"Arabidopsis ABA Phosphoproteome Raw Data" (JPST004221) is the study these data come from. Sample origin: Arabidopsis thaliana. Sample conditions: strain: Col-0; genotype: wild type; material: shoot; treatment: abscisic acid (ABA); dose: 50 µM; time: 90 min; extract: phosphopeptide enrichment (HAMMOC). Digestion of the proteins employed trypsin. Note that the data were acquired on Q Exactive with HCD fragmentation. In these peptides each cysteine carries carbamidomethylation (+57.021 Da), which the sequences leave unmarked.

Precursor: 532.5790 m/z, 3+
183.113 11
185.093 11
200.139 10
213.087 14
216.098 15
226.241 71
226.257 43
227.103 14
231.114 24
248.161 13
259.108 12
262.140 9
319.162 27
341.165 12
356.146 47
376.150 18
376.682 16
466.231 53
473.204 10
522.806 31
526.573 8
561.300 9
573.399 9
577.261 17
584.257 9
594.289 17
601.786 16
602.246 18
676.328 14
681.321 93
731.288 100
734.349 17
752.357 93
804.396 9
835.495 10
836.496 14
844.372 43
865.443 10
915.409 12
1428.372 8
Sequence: DPYPEEIASQFGDK
Probability correct: 0.99
Also possible: none found
Mods: none
Theoretical neutral mass: 1594.7151 Da
Precursor mass error: +0.0 ppm
Intensity explained: 70%
Measured neutral mass: 1594.715 Da
Marked peaks:
y2 262.140
y3 319.162
y4 466.231
y5 594.289
y6 681.321
y6^2+ 341.165
y7 752.357
y7^2+ 376.682
y8 865.443
b2 213.087
b3 376.150
b4 473.204
b5 602.246
b6 731.288
b7 844.372
b8 915.409
y5-NH3 577.261
y7-H2O 734.349
y11-H2O^2+ 601.786
a2 185.093
precursor-H2O^3+ 526.573
int SQ 216.098
int PE 227.103
int PEE 356.146